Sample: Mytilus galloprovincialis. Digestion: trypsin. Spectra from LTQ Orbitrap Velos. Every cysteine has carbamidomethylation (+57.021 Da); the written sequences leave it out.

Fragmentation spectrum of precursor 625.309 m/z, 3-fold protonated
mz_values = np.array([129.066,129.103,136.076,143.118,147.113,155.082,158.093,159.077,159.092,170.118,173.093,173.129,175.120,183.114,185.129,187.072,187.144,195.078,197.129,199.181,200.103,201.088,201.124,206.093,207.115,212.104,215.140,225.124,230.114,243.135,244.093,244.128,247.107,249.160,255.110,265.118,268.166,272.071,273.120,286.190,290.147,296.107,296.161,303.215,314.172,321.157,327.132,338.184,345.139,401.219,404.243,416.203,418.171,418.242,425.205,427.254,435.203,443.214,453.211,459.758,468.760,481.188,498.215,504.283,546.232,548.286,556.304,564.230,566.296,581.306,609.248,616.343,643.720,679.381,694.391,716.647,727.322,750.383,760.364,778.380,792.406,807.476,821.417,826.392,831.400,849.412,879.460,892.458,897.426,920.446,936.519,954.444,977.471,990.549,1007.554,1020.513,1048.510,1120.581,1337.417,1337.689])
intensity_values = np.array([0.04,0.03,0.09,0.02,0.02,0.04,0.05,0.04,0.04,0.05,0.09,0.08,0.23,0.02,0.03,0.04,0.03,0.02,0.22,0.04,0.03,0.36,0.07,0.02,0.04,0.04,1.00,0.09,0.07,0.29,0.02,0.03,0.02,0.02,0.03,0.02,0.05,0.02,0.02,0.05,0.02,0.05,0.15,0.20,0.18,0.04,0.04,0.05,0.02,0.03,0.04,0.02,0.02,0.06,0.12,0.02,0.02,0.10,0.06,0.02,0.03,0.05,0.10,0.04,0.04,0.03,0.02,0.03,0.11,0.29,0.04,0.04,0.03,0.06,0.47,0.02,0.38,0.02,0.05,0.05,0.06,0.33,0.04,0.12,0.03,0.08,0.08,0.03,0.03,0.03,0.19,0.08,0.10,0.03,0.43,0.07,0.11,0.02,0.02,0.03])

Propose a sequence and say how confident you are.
{"EYRDLTAAGAVTQCYR": 0.99}

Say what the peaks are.
136.08: Y immonium | 158.09: y1-17 | 175.12: y1 | 200.10: int. AAG | 244.13: int. TAA | 265.12: a2 | 321.16: y2-17 | 338.18: y2 | 416.20: b7-18^2 | 425.21: b7^2 | 435.20: int. YRD | 481.19: y3-17 | 498.22: y3 | 546.23: b4-18 | 548.29: int. YRDL | 609.25: y4-17 | 727.32: y5 | 750.38: a6 | 760.36: b6-18 | 778.38: b6 | 821.42: a7 | 826.39: y6 | 831.40: b7-18 | 849.41: b7 | 892.46: a8 | 897.43: y7 | 920.45: b8 | 954.44: y8 | 977.47: b9 | 1020.51: a10 | 1048.51: b10

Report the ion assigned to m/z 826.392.
mz=826.392; ion=y6; description=the last 6 residues (VTQCYR), charge 1+

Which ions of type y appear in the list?
y1, y2, y3, y5, y6, y7 and y8.